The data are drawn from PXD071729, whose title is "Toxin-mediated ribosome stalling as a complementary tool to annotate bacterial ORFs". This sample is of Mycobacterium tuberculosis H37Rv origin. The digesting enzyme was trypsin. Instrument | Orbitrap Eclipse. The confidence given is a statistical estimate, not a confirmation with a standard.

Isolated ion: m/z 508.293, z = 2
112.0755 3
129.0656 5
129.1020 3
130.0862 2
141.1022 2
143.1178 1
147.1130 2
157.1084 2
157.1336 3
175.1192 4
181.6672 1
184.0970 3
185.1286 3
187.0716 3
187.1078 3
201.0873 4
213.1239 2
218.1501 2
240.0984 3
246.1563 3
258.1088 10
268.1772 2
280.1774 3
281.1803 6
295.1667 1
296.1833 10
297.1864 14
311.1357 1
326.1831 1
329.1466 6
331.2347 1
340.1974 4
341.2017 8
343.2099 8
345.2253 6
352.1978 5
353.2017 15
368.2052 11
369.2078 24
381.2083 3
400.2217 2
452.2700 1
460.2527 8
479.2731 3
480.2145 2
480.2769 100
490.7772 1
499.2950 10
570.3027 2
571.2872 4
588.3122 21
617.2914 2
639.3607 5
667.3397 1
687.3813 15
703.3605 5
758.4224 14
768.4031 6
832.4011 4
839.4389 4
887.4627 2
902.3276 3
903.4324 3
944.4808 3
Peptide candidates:
1. EQADKILAK [good]
Chemical formula: C44H78N12O15
Intensity explained: 7%
Bonds covered: 5 of 8
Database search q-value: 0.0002
Taxon: Mycobacterium tuberculosis
Measured neutral mass: 1014.571 Da
Fragment assignments:
m/z 129.10: y1-H2O
m/z 130.09: y1-NH3
m/z 147.11: y1
m/z 218.15: y2
m/z 240.10: b2-H2O
m/z 258.11: b2
m/z 311.14: b3-H2O
m/z 329.15: b3
m/z 331.23: y3
m/z 667.34: b6-H2O
Likely co-fragmented peptide: AGEAVQDVAR/2 at m/z 508.26, with b2 129.07, y1 175.12, y2 246.16, y3 345.23, y4 460.25, y5 588.31, y6 687.38, y8 887.46, y9 944.48